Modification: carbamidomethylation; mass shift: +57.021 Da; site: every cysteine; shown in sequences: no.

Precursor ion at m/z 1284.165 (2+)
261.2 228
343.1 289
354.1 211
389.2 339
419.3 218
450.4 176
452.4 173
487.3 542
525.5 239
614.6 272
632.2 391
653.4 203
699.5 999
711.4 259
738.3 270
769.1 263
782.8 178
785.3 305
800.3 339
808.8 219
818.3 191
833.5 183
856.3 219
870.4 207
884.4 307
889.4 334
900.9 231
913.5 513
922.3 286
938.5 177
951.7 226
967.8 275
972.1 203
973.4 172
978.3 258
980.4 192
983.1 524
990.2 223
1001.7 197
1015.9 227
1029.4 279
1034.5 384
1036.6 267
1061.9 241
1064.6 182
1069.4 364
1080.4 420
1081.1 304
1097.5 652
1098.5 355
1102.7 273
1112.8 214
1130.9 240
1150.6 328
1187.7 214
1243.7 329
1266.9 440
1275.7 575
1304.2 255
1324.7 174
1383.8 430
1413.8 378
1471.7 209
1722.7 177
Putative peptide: NEEQLKQNLGAVGWSLTPDQIAR (high)
Chemical formula: C111H179N33O37; Theoretical neutral mass: 2566.3140 Da; Intensity explained: 30%; Backbone bonds with an ion: 9 of 22; Precursor neutral mass: 2566.315 Da
Fragment matches: 487.3 (y4); 699.5 (y6); 800.3 (y7); 913.5 (y8); 1243.7 (y11); 1413.8 (y13); 1034.5 (y19²⁺); 870.4 (b7); 1097.5 (b9); 1324.7 (b12); 884.4 (b16²⁺); 1080.4 (b9-NH3); 1098.5 (b9+i)

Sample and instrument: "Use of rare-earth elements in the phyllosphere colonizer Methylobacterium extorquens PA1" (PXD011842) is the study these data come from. Sampled organism(s): Methylorubrum extorquens PA1. The sample: strain: PA1; material: bacterial cells; setting: in planta (Arabidopsis thaliana phyllosphere). Cleaved with trypsin. Measured on Orbitrap Fusion (HCD). MS2 resolution: low (0.5 m/z tolerance).